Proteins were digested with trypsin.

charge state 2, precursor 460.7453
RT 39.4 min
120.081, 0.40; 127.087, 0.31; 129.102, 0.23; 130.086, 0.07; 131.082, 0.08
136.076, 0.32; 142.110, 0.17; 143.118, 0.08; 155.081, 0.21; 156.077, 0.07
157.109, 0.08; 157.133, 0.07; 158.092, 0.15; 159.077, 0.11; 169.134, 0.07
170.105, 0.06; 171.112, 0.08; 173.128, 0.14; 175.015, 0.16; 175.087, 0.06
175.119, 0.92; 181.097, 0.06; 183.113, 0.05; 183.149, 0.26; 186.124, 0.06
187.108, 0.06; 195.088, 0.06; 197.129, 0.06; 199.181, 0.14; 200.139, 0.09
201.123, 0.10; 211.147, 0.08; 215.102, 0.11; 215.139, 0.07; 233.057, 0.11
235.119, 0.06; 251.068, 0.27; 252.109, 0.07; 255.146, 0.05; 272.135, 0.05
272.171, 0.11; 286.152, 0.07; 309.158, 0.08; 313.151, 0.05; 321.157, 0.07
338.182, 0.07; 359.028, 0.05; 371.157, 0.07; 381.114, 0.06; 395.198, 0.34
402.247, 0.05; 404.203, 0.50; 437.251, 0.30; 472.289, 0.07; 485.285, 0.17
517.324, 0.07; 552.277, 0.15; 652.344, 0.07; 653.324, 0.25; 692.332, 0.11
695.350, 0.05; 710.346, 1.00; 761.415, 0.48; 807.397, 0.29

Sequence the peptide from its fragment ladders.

Precursor record: m/z 460.7453 | charge 2+ | neutral mass 919.476 Da.

With water plus a proton (19.018) as the starting point, the y ladder from the C-terminus reads:
y1 175.119: +156.101 = R
y2 338.182: +163.063 = Y
y3 437.251: +99.069 = V
y4 552.277: +115.026 = D
y5 653.324: +101.047 = T
y6 710.346: +57.022 = G
y7 807.397: +97.051 = P
The whole peptide (MH+) lies 113.09 above the last y ion, matching L/I

The matching sequence is LPGTDVYR, which has a calculated mass of 919.476 Da. The steps do not tell L from I, so the letters chosen there are not shown by the ladders.

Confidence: almost certain, 99%
Marked peaks: int. PG-CO (127.087) | int. GT-CO (131.082) | imm(Y) (136.076) | int. PG (155.081) | y1-H2O (157.109) | y1-NH3 (158.092) | int. GT (159.077) | y1 (175.119) | a2 (183.149) | int. DV-CO (187.108) | b2 (211.147) | int. DV (215.102) | y2-NH3 (321.157) | y2 (338.182) | int. PGTD (371.157) | y7-H2O 2+ (395.198) | y7 2+ (404.203) | y3 (437.251) | y4 (552.277) | y5 (653.324) | y6-H2O (692.332) | y6 (710.346) | y7 (807.397)